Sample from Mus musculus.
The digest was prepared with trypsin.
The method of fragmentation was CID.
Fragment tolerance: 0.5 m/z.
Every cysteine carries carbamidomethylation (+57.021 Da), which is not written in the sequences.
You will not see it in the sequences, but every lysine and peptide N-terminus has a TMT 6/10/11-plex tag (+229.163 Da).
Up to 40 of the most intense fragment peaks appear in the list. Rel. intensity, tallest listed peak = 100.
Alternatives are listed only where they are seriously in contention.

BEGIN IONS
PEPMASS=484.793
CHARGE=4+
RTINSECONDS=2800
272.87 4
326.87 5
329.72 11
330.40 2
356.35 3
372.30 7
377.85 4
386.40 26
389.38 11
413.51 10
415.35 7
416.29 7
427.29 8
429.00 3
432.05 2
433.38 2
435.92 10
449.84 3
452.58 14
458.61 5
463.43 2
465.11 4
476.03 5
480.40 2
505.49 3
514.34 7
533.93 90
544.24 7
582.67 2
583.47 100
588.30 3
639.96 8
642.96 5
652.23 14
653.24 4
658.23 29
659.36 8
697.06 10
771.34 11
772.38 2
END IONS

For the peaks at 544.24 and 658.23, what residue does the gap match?
gap=113.99; residue=asparagine (N); residue mass=114.04

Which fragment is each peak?
329.72 is b4(2+), 389.38 is y9(3+), 416.29 is b2, 533.93 is y8(2+), 544.24 is b3, 583.47 is y9(2+), 639.96 is y10(2+), 642.96 is b8(2+), 652.23 is y6, 653.24 is y6 isotope, 658.23 is b4, 659.36 is b4 isotope, 697.06 is y11(2+), 771.34 is b5, 772.38 is b5 isotope

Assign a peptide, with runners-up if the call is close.
SVQNLVGKPSHGVR [0.99]

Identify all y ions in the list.
y6, y8, y9, y10 and y11.

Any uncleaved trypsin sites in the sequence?
No.

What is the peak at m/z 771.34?
The signal at m/z 771.34 corresponds to b5, namely the first 5 residues (SVQNL), charge 1+.

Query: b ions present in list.
b2, b3, b4, b5 and b8.